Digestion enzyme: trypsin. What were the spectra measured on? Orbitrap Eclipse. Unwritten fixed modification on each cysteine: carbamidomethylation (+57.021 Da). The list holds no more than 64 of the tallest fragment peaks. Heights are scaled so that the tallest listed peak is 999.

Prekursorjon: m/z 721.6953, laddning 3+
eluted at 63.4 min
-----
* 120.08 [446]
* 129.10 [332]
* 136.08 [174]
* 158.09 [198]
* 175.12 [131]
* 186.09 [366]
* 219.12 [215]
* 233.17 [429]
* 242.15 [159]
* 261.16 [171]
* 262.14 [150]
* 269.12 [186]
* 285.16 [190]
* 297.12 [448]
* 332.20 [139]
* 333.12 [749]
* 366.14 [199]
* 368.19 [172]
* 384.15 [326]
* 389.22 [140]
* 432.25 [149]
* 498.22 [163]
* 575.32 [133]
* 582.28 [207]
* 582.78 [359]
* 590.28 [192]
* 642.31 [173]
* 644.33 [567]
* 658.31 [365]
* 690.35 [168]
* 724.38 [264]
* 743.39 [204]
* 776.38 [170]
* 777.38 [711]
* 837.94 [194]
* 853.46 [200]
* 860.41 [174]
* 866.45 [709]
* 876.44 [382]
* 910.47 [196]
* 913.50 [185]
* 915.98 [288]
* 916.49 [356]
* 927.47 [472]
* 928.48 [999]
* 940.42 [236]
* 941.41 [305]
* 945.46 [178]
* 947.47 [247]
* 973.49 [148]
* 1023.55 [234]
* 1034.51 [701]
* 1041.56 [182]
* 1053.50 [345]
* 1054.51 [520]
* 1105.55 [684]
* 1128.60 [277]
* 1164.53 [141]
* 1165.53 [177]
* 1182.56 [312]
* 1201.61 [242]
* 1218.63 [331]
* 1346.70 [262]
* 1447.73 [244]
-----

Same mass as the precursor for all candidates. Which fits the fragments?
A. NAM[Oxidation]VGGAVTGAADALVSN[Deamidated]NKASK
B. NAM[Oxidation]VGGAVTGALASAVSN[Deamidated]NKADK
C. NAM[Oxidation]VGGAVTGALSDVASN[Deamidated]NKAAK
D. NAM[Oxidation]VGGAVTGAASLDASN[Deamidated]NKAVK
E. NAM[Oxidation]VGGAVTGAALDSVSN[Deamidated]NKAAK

B, which is NAM[Oxidation]VGGAVTGALASAVSN[Deamidated]NKADK.

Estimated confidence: strong
Also possible: NAM[Oxidation]VGGAVTGALASAVSNN[Deamidated]KADK [very weak]
Labelled peaks under the best match: b3 (333.12) | y7 (777.38) | y19++ (866.45) | y10 (1034.51) | y11 (1105.55) | y8 (876.44) | b2 (186.09) | y20++ 13C (916.49) | y1-H2O (129.10) | y12 (1218.63) | y20++ (915.98) | y15++ (724.38) | y14 (1346.70) | y9 (947.47) | y15 (1447.73) | y12-NH3 (1201.61) | a2 (158.09) | y18++ (837.94) | internal VGGA (285.16) | b3-CH4SO (269.12) | b11 (945.46) | b4-CH4SO (368.19) | y6 (690.35) | internal GAL (242.15) | y2 (262.14) | y5 (575.32)